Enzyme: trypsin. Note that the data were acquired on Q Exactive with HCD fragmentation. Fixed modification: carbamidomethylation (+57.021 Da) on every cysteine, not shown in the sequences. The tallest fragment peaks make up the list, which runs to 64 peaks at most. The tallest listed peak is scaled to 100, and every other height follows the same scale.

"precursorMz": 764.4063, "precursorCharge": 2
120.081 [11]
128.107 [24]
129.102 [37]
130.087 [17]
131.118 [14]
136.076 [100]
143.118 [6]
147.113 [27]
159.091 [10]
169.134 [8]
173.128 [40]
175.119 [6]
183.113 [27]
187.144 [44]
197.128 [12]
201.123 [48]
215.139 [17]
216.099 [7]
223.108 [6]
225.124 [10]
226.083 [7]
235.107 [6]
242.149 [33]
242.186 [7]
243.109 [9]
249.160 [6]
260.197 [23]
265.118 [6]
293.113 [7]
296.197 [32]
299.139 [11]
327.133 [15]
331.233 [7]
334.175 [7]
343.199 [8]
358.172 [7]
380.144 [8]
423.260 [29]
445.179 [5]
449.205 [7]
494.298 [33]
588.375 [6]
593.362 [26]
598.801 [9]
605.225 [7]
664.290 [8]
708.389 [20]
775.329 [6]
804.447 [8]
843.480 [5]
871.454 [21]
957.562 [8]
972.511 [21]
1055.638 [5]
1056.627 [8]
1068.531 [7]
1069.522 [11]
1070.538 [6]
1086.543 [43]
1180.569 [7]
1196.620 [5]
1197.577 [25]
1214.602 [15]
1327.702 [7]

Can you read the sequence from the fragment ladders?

At charge 2+, a precursor m/z of 764.4063 gives a neutral mass of 1526.798 Da.

y-ion ladder, read starting at the C-terminus, from H2O plus a proton (19.018):
y1 147.113: +128.095 = K
y2 260.197: +113.084 = L/I
y3 423.260: +163.063 = Y
y4 494.298: +71.038 = A
y5 593.362: +99.064 = V
y6 708.389: +115.027 = D
y7 871.454: +163.065 = Y
y8 972.511: +101.057 = T
y9 1086.543: +114.032 = N
y10 1214.602: +128.059 = Q
y11 1327.702: +113.100 = L/I
The gap from the last y ion to the whole peptide (MH+) is 200.10, which corresponds to possibly L/I + S, or T + V (order not shown)

So far the sequence reads [200.10 Da]LQNTYDVAYLK, with masses in place of the unread parts. Mass does not tell L from I, so L stands for either.

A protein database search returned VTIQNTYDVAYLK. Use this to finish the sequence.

200.10 Da is VT, whose residues add up to 200.116.
Its calculated mass is 1526.798 Da, and the precursor gives 1526.798.

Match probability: 99%
Assignments:
136.08 immonium Y
201.12 b2
187.14 internal-TI-28
1086.54 y9
173.13 a2
129.10 y1-18
494.30 y4
242.15 internal-IQ
296.20 b3-18
423.26 y3
183.11 b2-18
147.11 y1
593.36 y5
1197.58 y10-17
260.20 y2
972.51 y8
871.45 y7
708.39 y6
130.09 y1-17
215.14 internal-TI
1214.60 y10
197.13 internal-TI-18
1069.52 y9-17
598.80 y10-18^2+
243.11 internal-QN
343.20 internal-TIQ
380.14 internal-TYD
334.18 internal-VAY
449.21 internal-YDVA
1327.70 y11
1068.53 y9-18
242.19 y2-18
216.10 internal-NT
235.11 internal-AY
265.12 internal-TY